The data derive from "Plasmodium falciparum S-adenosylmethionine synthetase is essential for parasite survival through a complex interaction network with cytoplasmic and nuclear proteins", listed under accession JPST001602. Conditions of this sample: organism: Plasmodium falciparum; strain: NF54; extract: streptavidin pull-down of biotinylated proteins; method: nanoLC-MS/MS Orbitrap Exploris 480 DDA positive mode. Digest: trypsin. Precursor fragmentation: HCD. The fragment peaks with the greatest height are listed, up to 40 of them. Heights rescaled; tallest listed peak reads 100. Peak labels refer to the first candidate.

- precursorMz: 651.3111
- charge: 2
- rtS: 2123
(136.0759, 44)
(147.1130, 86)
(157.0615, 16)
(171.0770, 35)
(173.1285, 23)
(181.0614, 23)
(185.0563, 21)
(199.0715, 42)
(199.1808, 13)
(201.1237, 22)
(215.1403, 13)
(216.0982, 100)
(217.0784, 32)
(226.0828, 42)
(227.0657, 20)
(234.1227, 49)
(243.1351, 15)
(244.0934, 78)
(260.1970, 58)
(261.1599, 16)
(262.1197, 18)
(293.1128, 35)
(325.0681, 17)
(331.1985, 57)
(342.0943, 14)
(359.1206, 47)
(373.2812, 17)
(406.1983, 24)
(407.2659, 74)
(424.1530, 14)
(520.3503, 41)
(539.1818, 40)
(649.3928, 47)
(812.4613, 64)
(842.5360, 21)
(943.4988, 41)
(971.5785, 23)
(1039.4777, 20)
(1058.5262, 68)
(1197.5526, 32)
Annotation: 216.0982 (a2), 147.1130 (y1), 244.0934 (b2), 407.2659 (y3), 1058.5262 (y8), 812.4613 (y6), 260.1970 (y2), 649.3928 (y5), 359.1206 (b3), 136.0759 (Y immonium), 226.0828 (b2-H2O), 943.4988 (y7), 520.3503 (y4), 539.1818 (int EDMY), 293.1128 (int YE), 406.1983 (int YEI), 227.0657 (b2-NH3), 261.1599 (int IF), 243.1351 (int EI), 342.0943 (b3-NH3), 424.1530 (int MYE), 215.1403 (int EI-CO)
Proposed peptide: NEDMYEIFLK
Match confidence: 99%
Error: +5.1 ppm; Bonds covered: 8 of 9; Measured neutral mass: 1300.608 Da